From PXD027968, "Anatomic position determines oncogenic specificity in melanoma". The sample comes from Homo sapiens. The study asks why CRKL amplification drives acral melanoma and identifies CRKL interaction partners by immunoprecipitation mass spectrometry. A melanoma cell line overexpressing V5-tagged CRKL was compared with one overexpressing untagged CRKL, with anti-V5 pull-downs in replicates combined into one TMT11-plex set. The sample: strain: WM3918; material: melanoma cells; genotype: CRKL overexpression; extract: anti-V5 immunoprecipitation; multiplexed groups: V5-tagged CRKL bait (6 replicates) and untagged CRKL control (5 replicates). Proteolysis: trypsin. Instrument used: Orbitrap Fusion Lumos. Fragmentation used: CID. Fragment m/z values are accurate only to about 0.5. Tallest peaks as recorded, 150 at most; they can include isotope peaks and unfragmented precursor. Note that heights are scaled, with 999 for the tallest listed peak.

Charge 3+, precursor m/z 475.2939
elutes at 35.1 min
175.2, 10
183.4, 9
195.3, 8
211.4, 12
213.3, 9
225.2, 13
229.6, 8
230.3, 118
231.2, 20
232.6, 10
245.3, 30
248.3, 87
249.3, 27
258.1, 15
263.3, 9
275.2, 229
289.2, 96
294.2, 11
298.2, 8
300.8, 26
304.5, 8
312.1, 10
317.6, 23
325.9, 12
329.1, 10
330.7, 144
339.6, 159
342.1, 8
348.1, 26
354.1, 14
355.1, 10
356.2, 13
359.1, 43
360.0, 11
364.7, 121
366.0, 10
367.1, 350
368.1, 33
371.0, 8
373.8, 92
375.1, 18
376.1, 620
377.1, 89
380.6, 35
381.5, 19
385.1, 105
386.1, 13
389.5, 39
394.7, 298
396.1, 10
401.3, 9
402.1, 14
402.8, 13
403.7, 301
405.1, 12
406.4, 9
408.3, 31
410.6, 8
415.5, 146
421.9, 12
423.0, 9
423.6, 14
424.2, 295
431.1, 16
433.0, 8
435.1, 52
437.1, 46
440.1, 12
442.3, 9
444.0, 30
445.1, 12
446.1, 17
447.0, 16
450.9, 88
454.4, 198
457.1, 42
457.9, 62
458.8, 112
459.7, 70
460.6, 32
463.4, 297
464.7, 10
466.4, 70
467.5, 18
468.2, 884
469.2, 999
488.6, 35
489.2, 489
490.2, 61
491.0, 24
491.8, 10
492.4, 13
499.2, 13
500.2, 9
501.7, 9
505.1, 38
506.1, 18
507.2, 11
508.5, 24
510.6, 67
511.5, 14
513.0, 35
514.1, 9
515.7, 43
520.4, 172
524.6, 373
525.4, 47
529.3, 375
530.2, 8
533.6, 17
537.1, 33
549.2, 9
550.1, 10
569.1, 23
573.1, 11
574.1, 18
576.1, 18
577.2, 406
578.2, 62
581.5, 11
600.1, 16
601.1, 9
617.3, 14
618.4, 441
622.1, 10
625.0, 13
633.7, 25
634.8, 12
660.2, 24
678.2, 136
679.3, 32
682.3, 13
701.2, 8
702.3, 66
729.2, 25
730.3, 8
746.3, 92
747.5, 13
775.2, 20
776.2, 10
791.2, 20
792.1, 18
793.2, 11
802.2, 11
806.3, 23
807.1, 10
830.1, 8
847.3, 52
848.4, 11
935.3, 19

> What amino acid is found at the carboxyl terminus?
Residue: lysine (K).

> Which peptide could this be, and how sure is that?
#1 (+229.16)-HPLTQELK(+229.16), probability 99%

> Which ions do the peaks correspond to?
- p-H2O+++, 469.2
- b6++, 468.2
- y1, 376.1
- y2, 489.2
- y3, 618.4
- b3, 577.2
- y7++, 529.3
- b7++, 524.6
- b1, 367.1
- b5++, 403.7
- b5-H2O++, 394.7
- y5++, 424.2
- y7-H2O++, 520.4
- b4++, 339.6
- b4-H2O++, 330.7
- b4, 678.2
- y4-H2O++, 364.7
- b3++, 289.2
- y4++, 373.8
- y4, 746.3
- y1 13C, 377.1
- b3 13C, 578.2
- y2 13C, 490.2
- y5, 847.3
- b1 13C, 368.1
- b4 13C, 679.3
- b5, 806.3
- y4 13C, 747.5
- y5 13C, 848.4
- b5 13C, 807.1

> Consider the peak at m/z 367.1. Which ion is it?
That's b1 at m/z 367.1, in other words the first residue (H), charge 1+.

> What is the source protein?
Small ribosomal subunit protein bS6m (MRPS6, P82932), residues 96 to 103.

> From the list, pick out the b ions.
b1, b3, b4, b5, b6 and b7.

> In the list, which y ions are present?
y1, y2, y3, y4, y5 and y7.